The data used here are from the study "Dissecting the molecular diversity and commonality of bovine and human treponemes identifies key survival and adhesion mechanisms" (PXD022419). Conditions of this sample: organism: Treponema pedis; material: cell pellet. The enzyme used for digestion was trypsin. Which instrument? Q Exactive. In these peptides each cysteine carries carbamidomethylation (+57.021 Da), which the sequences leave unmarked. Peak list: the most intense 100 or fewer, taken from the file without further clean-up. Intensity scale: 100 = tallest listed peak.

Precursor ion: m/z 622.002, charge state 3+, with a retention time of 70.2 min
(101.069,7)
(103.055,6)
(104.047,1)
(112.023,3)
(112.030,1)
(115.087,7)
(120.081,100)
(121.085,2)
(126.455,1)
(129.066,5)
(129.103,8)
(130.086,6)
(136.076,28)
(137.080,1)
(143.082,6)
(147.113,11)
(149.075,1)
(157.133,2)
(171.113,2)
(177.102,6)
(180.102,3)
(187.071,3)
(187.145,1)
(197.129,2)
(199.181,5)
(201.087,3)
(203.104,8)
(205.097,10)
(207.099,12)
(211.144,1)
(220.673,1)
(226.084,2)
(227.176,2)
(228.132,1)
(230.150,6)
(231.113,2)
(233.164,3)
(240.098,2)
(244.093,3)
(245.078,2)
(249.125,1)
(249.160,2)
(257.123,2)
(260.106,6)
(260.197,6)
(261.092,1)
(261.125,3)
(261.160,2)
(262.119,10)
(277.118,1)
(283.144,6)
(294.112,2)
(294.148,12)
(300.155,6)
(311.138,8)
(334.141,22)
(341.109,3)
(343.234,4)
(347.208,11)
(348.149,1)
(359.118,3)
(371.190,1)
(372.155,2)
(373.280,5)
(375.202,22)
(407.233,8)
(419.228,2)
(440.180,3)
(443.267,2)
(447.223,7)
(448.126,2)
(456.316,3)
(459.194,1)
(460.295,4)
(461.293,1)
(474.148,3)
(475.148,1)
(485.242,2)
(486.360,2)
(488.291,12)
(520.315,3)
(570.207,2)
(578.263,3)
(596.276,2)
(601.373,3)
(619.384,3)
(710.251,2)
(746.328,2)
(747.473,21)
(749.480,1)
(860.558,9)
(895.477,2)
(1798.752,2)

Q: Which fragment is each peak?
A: y1+ = 147.113, y2+ = 260.197, y3+ = 373.280, y3++ = 187.145, y4+ = 486.360, y7+ = 747.473, y8+ = 860.558, b2+ = 143.082, b4+ = 371.190, y1-H2O+ = 129.103, y1-NH3+ = 130.086, b6-H2O+ = 596.276, a2+ = 115.087, int. LGG = 228.132, int. GGF = 262.119, int. AID = 300.155, int. DEN-H2O = 341.109, int. DEN = 359.118, int. FLGG = 375.202, int. DEND = 474.148, immonium F = 120.081, immonium F isotope = 121.085, int. DEND isotope = 475.148

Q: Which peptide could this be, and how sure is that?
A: AAIDENDQFLGGFIIIK
Assignment confidence: 0.99
Competing matches: nothing close
Probably co-isolated: FGEIMQQAEFYILM(ox)K (3+, m/z 621.97): b2+ = 205.097, y2+ = 294.148, b3+ = 334.141, y3+ = 407.233, b4+ = 447.223, y4+ = 520.315, b5+ = 578.263